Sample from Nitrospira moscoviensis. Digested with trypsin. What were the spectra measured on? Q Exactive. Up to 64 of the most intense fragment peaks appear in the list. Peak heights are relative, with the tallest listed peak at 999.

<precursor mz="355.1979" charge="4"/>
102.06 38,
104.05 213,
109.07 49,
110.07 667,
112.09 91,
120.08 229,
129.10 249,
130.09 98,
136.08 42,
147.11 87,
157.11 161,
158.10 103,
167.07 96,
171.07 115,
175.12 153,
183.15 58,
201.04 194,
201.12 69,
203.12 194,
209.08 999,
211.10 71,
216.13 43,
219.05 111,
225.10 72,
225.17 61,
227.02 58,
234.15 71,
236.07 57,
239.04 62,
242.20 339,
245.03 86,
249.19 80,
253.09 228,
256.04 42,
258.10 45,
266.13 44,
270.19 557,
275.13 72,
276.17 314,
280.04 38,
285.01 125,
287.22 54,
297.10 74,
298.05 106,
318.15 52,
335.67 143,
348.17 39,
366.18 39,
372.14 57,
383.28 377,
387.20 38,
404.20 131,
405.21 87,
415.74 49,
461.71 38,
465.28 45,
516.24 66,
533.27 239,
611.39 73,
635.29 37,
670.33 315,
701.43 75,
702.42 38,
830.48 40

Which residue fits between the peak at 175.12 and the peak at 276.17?
The separation is 101.05, consistent with threonine (T) at residue mass 101.05.

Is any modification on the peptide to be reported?
No reportable modification.

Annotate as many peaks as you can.
175.12 y1 | 276.17 y2 | 405.21 y3 | 533.27 y4 | 670.33 y5 | 335.67 y5++ | 404.20 y6++ | 461.71 y7++ | 270.19 b2 | 383.28 b3 | 611.39 b5 | 157.11 y1-H2O | 387.20 y3-H2O | 516.24 y4-NH3 | 242.20 a2 | 225.10 internal DH-CO | 253.09 internal DH | 266.13 internal HQ | 275.13 internal HH | 366.18 internal LDH | 102.06 imm(E) | 110.07 imm(H) | 112.09 imm(R-NH3)

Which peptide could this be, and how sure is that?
{"RLILDHHQETR": 0.99}